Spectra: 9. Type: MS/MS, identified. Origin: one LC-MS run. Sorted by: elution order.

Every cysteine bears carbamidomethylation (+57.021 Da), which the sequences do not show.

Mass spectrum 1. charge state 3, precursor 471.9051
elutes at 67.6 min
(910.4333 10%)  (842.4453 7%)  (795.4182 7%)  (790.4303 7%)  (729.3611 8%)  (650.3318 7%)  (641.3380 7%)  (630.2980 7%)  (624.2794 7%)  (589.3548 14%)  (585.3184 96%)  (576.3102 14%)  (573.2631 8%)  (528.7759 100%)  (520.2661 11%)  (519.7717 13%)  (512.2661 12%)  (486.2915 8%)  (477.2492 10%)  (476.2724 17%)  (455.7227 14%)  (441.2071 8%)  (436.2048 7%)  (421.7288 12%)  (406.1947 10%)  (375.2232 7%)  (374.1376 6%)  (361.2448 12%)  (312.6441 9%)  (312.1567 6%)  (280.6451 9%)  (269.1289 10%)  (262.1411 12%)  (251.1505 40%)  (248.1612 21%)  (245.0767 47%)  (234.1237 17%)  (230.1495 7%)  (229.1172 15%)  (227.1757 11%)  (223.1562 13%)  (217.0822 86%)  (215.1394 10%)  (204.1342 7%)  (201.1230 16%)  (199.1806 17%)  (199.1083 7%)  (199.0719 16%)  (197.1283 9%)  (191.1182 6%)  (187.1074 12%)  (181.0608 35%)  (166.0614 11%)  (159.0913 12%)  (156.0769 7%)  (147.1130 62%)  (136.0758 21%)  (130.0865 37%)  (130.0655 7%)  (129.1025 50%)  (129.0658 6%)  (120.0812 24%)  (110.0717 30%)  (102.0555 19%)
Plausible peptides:
1) DEIDVLRHSSDK: firm
Precursor error: +2.8 ppm; Source protein: Protein Hook homolog 3 (HOOK3, Q86VS8); Residues: 301-312
Fragment annotation: 147.1130 y(1) | 262.1411 y(2) | 436.2048 y(4) | 573.2631 y(5) | 729.3611 y(6) | 842.4453 y(7) | 421.7288 y(7)^2 | 528.7759 y(9)^2 | 585.3184 y(10)^2 | 245.0767 b(2) | 129.1025 y(1)-18 | 130.0865 y(1)-17 | 519.7717 y(9)-18^2 | 520.2661 y(9)-17^2 | 576.3102 y(10)-18^2 | 217.0822 a(2) | 201.1230 int. ID-28 | 229.1172 int. ID | 102.0555 immonium E | 110.0717 immonium H

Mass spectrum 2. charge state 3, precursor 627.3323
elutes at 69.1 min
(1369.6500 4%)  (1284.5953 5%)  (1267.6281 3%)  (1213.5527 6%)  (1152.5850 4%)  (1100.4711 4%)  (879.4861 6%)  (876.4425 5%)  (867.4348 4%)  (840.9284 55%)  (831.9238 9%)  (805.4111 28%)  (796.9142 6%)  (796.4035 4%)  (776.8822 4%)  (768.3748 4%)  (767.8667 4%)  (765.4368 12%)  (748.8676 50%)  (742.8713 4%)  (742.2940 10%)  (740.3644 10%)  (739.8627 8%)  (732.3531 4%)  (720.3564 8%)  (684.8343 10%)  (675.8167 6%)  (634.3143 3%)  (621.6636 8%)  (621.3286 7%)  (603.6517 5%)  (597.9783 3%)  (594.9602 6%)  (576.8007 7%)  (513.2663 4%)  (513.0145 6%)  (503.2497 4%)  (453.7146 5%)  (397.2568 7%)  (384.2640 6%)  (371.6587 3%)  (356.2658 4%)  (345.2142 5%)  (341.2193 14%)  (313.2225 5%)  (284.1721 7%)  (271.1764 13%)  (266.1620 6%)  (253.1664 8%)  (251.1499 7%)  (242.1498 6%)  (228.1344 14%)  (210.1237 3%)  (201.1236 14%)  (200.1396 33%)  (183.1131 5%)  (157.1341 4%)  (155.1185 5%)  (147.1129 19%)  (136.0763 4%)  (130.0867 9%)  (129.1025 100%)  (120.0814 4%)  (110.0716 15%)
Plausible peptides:
1) AKALGATDCLNPRDLHK: firm
Precursor error: +0.9 ppm; Source protein: All-trans-retinol dehydrogenase [NAD(+)] ADH4 (ADH4, P08319); Residues: 238-254
Fragment annotation: 147.1129 y(1) | 284.1721 y(2) | 397.2568 y(3) | 765.4368 y(6) | 879.4861 y(7) | 1152.5850 y(9) | 576.8007 y(9)^2 | 1267.6281 y(10) | 634.3143 y(10)^2 | 684.8343 y(11)^2 | 720.3564 y(12)^2 | 748.8676 y(13)^2 | 805.4111 y(14)^2 | 840.9284 y(15)^2 | 603.6517 y(16)^3 | 200.1396 b(2) | 271.1764 b(3) | 384.2640 b(4) | 867.4348 b(16)^2 | 129.1025 y(1)-18 | 130.0867 y(1)-17 | 266.1620 y(2)-18 | 739.8627 y(13)-18^2 | 796.4035 y(14)-18^2 | 831.9238 y(15)-18^2 | 183.1131 b(2)-17 | 253.1664 b(3)-18 | 356.2658 a(4) | 621.3286 prec-18^3 | 228.1344 int. LN | 242.1498 int. ALG | 251.1499 int. LH | 313.2225 int. KAL | 110.0716 immonium H | 621.6636 prec-18^3 M+1 | 740.3644 y(13)-18^2 M+1

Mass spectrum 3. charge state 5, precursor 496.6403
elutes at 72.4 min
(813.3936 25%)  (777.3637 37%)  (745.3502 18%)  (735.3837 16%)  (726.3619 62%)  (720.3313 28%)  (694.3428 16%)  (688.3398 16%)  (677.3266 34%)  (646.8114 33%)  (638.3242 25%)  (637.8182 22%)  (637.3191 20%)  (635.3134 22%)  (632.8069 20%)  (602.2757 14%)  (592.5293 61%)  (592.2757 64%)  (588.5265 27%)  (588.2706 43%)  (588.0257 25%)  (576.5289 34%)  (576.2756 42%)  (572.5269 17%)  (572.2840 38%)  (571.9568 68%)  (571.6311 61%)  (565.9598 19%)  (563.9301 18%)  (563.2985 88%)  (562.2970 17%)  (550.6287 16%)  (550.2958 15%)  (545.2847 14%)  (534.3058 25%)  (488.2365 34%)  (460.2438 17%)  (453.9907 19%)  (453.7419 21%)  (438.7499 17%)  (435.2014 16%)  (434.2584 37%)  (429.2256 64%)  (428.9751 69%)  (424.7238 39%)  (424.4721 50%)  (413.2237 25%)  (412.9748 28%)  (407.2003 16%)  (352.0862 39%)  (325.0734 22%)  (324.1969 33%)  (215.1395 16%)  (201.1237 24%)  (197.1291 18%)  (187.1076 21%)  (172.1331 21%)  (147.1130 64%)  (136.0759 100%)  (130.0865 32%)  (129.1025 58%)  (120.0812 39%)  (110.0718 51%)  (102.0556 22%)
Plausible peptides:
1) IYREIDVDRSGTM(ox)NSYEMRK: good
Precursor error: +0.8 ppm; Source protein: Calpain-2 catalytic subunit (CAPN2, P17655); Residues: 610-629
Fragment annotation: 147.1130 y(1) | 434.2584 y(3) | 563.2985 y(4) | 726.3619 y(5) | 813.3936 y(6) | 407.2003 y(6)^2 | 588.2706 y(9)^2 | 563.9301 y(14)^3 | 602.2757 y(15)^3 | 562.2970 b(4) | 129.1025 y(1)-18 | 130.0865 y(1)-17 | 545.2847 y(4)-18 | 534.3058 a(4) | 102.0556 immonium E | 136.0759 immonium Y

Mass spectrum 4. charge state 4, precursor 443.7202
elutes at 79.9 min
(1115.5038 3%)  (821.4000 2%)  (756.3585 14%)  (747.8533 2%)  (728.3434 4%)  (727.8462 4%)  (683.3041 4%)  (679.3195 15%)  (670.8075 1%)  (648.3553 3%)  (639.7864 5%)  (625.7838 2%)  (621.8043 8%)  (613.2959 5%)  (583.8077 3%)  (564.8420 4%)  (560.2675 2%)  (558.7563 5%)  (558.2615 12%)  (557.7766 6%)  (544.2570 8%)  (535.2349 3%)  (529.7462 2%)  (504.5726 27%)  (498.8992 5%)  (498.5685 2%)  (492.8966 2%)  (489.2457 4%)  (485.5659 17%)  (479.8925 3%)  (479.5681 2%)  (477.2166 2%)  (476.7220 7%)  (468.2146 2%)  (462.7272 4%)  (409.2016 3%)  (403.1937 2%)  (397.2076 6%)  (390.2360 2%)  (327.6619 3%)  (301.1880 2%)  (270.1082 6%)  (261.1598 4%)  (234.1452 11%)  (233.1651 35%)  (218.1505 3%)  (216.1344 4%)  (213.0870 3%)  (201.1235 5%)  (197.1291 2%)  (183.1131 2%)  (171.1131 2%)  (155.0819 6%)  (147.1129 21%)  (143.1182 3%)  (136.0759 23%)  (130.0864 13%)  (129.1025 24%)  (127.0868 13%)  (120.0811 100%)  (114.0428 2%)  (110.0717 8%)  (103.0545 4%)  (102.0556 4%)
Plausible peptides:
1) FIGPDQHRNFYYSK: firm
Precursor error: +2.2 ppm; Source protein: Small ribosomal subunit protein mS39 (PTCD3, Q96EY7); Residues: 447-460
Fragment annotation: 147.1129 y(1) | 234.1452 y(2) | 397.2076 y(3) | 560.2675 y(4) | 489.2457 y(7)^2 | 557.7766 y(8)^2 | 621.8043 y(9)^2 | 679.3195 y(10)^2 | 727.8462 y(11)^2 | 485.5659 y(11)^3 | 756.3585 y(12)^2 | 504.5726 y(12)^3 | 261.1598 b(2) | 129.1025 y(1)-18 | 130.0864 y(1)-17 | 216.1344 y(2)-18 | 613.2959 y(9)-17^2 | 670.8075 y(10)-17^2 | 233.1651 a(2) | 127.0868 int. GP-28 | 143.1182 int. IG-28 | 155.0819 int. GP | 171.1131 int. IG | 213.0870 int. PD | 270.1082 int. GPD | 110.0717 immonium H | 120.0811 immonium F | 136.0759 immonium Y | 728.3434 y(11)^2 M+1

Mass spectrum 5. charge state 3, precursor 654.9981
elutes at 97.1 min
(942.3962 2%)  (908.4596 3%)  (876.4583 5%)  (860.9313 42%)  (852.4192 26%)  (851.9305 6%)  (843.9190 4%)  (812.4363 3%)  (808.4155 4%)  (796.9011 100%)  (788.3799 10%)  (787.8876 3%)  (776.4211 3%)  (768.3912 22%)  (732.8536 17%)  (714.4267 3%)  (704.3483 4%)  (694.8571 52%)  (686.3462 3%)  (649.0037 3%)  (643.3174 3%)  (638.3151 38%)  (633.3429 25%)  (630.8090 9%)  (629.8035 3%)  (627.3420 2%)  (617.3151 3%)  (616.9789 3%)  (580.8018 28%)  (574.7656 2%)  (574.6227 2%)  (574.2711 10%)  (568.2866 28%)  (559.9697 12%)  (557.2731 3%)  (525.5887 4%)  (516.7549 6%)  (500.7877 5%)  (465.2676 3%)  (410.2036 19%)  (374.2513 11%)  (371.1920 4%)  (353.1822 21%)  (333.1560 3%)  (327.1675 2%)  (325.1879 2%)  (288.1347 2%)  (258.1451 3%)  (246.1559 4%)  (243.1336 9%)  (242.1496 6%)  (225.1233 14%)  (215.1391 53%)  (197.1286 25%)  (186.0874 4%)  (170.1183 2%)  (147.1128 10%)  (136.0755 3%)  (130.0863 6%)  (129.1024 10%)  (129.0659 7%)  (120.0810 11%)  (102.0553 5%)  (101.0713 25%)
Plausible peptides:
1) EIQGFLDCAARAQEARK: firm
Precursor error: -0.9 ppm; Source protein: Small ribosomal subunit protein mS37 (CHCHD1, Q96BP2); Residues: 69-85
Fragment annotation: 147.1128 y(1) | 374.2513 y(3) | 465.2676 y(8)^2 | 500.7877 y(9)^2 | 580.8018 y(10)^2 | 638.3151 y(11)^2 | 694.8571 y(12)^2 | 768.3912 y(13)^2 | 796.9011 y(14)^2 | 860.9313 y(15)^2 | 243.1336 b(2) | 371.1920 b(3) | 129.1024 y(1)-18 | 130.0863 y(1)-17 | 629.8035 y(11)-17^2 | 686.3462 y(12)-17^2 | 851.9305 y(15)-18^2 | 852.4192 y(15)-17^2 | 908.4596 y(16)-18^2 | 225.1233 b(2)-18 | 353.1822 b(3)-18 | 410.2036 b(4)-18 | 557.2731 b(5)-18 | 102.0553 a(1) | 215.1391 a(2) | 186.0874 int. QG | 242.1496 int. IQ | 333.1560 int. QGF | 101.0713 immonium Q | 120.0810 immonium F

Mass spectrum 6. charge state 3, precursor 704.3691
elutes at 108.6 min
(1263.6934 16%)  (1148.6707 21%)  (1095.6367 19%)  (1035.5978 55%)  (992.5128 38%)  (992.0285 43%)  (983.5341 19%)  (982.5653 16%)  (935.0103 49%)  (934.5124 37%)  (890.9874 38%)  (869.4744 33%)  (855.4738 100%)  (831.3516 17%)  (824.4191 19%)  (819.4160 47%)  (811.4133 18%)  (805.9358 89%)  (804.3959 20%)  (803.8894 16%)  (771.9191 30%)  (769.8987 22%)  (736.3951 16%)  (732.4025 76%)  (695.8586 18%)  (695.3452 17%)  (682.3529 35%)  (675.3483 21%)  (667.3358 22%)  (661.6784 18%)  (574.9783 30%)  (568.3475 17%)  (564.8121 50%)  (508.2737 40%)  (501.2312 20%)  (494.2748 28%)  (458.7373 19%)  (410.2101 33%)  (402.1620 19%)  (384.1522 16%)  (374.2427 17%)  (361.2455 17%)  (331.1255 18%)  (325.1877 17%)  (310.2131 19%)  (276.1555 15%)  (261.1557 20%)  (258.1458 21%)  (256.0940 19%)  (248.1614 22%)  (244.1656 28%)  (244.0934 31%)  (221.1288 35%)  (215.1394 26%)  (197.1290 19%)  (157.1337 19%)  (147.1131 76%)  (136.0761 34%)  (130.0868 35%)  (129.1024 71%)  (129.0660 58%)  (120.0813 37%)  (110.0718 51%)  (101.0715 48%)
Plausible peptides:
1) GADSAVFPRVQNHEIELTK: firm
Precursor error: +2.2 ppm; Source protein: Phospholipid-transporting ATPase IG (ATP11C, Q8NB49); Residues: 567-585
Fragment annotation: 147.1131 y(1) | 248.1614 y(2) | 361.2455 y(3) | 869.4744 y(7) | 805.9358 y(13)^2 | 855.4738 y(14)^2 | 890.9874 y(15)^2 | 934.5124 y(16)^2 | 992.0285 y(17)^2 | 661.6784 y(17)^3 | 129.0660 b(2) | 244.0934 b(3) | 331.1255 b(4) | 402.1620 b(5) | 501.2312 b(6) | 811.4133 b(15)^2 | 129.1024 y(1)-18 | 130.0868 y(1)-17 | 384.1522 b(5)-18 | 101.0715 a(2) | 197.1290 int. LT-18 | 215.1394 int. LT | 258.1458 int. SAV | 110.0718 immonium H | 120.0813 immonium F | 935.0103 y(16)^2 M+1

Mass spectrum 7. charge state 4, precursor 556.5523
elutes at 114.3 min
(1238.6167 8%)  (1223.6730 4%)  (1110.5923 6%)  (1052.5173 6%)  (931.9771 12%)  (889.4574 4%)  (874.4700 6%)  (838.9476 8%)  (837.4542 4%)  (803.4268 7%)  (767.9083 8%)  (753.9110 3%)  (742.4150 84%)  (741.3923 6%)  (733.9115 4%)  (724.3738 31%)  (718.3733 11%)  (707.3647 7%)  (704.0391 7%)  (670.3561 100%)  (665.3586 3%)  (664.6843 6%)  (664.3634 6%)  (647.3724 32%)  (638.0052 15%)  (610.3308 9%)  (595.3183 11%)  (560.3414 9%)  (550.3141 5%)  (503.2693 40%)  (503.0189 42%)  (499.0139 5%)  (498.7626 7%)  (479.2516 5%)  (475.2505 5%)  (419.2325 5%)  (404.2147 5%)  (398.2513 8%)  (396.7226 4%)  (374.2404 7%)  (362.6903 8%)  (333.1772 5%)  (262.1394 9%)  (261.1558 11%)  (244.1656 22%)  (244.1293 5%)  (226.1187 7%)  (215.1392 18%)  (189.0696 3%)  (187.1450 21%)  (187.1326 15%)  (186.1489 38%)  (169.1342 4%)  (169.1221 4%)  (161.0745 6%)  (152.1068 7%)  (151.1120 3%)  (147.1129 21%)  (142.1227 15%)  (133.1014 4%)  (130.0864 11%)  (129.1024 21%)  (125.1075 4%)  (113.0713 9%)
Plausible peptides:
1) LTPQGQRDLDRIAGQVAAAN(deam)K: firm
Precursor error: +1.5 ppm; Source protein: Small ribosomal subunit protein eS19 (RPS19, P39019); Residues: 123-143
Fragment annotation: 147.1129 y(1) | 262.1394 y(2) | 333.1772 y(3) | 404.2147 y(4) | 475.2505 y(5) | 550.3141 y(11)^2 | 595.3183 y(17)^3 | 638.0052 y(18)^3 | 670.3561 y(19)^3 | 503.0189 y(19)^4 | 704.0391 y(20)^3 | 215.1392 b(2) | 129.1024 y(1)-18 | 130.0864 y(1)-17 | 244.1293 y(2)-18 | 187.1450 a(2) | 398.2513 int. RIAG | 503.2693 y(19)^4 M+1

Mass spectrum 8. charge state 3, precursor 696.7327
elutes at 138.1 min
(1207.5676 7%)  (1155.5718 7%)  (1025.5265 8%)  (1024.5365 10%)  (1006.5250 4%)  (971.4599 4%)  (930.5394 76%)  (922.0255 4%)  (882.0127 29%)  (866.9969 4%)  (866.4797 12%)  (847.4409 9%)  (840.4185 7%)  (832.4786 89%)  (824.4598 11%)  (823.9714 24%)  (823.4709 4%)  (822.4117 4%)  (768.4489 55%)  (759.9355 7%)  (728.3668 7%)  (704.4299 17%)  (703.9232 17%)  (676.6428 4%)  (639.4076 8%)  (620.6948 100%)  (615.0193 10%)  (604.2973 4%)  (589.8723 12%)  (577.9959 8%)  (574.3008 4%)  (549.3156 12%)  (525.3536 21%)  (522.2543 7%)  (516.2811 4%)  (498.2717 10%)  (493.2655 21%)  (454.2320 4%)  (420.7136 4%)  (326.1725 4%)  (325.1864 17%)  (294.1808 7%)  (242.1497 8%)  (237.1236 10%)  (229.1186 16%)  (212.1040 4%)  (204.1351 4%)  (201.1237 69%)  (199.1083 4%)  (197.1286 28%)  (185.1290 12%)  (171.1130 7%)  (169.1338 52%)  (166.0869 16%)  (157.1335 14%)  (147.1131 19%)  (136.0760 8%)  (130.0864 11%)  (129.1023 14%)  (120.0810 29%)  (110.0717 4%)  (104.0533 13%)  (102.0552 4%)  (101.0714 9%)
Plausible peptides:
1) DIPVQEEVEPAPVRRILK: firm
Precursor error: +1.1 ppm; Source protein: Bile salt export pump (ABCB11, O95342); Residues: 729-746
Fragment annotation: 147.1131 y(1) | 525.3536 y(9)^2 | 589.8723 y(10)^2 | 639.4076 y(11)^2 | 703.9232 y(12)^2 | 768.4489 y(13)^2 | 832.4786 y(14)^2 | 882.0127 y(15)^2 | 930.5394 y(16)^2 | 620.6948 y(16)^3 | 229.1186 b(2) | 326.1725 b(3) | 129.1023 y(1)-18 | 130.0864 y(1)-17 | 759.9355 y(13)-17^2 | 823.4709 y(14)-18^2 | 823.9714 y(14)-17^2 | 922.0255 y(16)-17^2 | 201.1237 a(2) | 169.1338 int. PV-28 | 197.1286 int. PV | 325.1864 int. PVQ | 454.2320 int. PVQE | 101.0714 immonium Q | 102.0552 immonium E | 704.4299 y(12)^2 M+1

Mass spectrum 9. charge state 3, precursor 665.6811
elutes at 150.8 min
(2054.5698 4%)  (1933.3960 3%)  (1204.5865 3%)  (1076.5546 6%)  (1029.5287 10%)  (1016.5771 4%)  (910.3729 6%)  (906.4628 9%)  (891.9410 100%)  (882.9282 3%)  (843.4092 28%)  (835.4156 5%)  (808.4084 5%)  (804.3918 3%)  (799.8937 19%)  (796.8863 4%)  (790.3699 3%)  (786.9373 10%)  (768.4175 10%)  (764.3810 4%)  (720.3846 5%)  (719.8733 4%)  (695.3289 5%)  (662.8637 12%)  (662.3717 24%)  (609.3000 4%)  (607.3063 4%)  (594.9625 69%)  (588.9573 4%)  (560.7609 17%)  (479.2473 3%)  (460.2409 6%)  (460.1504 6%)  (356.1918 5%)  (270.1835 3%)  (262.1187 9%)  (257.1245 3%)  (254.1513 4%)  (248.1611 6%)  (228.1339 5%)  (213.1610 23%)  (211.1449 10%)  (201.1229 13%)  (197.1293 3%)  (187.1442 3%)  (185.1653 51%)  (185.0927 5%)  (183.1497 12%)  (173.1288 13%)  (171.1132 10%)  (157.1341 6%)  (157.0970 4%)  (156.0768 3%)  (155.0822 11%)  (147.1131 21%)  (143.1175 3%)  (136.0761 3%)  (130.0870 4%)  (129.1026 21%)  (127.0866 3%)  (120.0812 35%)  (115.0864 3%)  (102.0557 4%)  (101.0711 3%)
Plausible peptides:
1) LVPSCDVRFLLSESGSTK: firm
Precursor error: +3.6 ppm; Source protein: Hexokinase HKDC1 (HKDC1, Q2TB90); Residues: 434-451
Fragment annotation: 147.1131 y(1) | 248.1611 y(2) | 479.2473 y(5) | 695.3289 y(7) | 808.4084 y(8) | 662.3717 y(12)^2 | 719.8733 y(13)^2 | 799.8937 y(14)^2 | 843.4092 y(15)^2 | 891.9410 y(16)^2 | 594.9625 y(16)^3 | 213.1610 b(2) | 129.1026 y(1)-18 | 130.0870 y(1)-17 | 882.9282 y(16)-18^2 | 185.1653 a(2) | 157.0970 int. PS-28 | 173.1288 int. LS-28 | 185.0927 int. PS | 197.1293 int. VP | 201.1229 int. LS | 460.1504 int. PSCD | 102.0557 immonium E | 120.0812 immonium F

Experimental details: Biological source: Homo sapiens. The sample: method: Q Exactive, LC-MS/MS. Proteolysis was carried out with trypsin. How were the ions fragmented? By HCD.